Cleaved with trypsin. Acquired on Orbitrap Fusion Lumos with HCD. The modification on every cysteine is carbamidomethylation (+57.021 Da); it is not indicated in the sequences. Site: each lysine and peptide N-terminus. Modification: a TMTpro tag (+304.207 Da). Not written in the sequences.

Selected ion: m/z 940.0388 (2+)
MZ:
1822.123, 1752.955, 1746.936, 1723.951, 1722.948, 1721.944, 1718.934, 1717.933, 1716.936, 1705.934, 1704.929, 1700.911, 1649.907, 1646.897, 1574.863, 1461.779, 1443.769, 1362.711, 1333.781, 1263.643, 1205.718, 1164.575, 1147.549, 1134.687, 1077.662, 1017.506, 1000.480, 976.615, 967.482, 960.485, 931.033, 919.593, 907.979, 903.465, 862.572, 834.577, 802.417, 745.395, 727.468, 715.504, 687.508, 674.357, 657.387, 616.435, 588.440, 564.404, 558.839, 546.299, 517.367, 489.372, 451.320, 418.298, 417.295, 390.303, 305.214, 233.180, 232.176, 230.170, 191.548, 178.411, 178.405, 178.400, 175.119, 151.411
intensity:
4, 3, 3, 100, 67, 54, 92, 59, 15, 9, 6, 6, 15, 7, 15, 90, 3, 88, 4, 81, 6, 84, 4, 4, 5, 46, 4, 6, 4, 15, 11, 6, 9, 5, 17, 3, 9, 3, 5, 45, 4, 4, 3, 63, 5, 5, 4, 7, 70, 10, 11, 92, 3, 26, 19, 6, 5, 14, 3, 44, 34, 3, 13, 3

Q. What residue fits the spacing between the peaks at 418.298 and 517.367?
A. With a residue mass of 99.068, valine (V) matches the gap of 99.069.

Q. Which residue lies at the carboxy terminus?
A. R, arginine.

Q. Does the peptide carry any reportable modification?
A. None.

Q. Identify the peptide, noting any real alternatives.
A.
1. LVVVFGGTGAQGGSVAR [99%]

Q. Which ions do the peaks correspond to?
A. y1 = 175.119 | y6 = 546.299 | y7 = 674.357 | y8 = 745.395 | y9 = 802.417 | y10 = 903.465 | y11 = 960.485 | y12 = 1017.506 | y13 = 1164.575 | y14 = 1263.643 | y15 = 1362.711 | y16 = 1461.779 | b1 = 418.298 | b2 = 517.367 | b3 = 616.435 | b4 = 715.504 | b5 = 862.572 | b6 = 919.593 | b7 = 976.615 | b8 = 1077.662 | b9 = 1134.687 | b10 = 1205.718 | b11 = 1333.781 | y12-NH3 = 1000.480 | y13-NH3 = 1147.549 | y16-H2O = 1443.769 | a1 = 390.303 | a2 = 489.372 | a3 = 588.440 | a4 = 687.508 | a5 = 834.577 | precursor-H2O^2 = 931.033 | intact tag = 305.214

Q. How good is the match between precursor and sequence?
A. The theoretical m/z is 940.0397, which gives an error of -0.9 ppm.

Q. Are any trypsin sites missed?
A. None present.

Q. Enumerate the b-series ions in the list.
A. b1, b2, b3, b4, b5, b6, b7, b8, b9, b10 and b11.

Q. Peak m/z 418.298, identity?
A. m/z 418.298 is identified as b1, representing the first residue (L), charge 1+.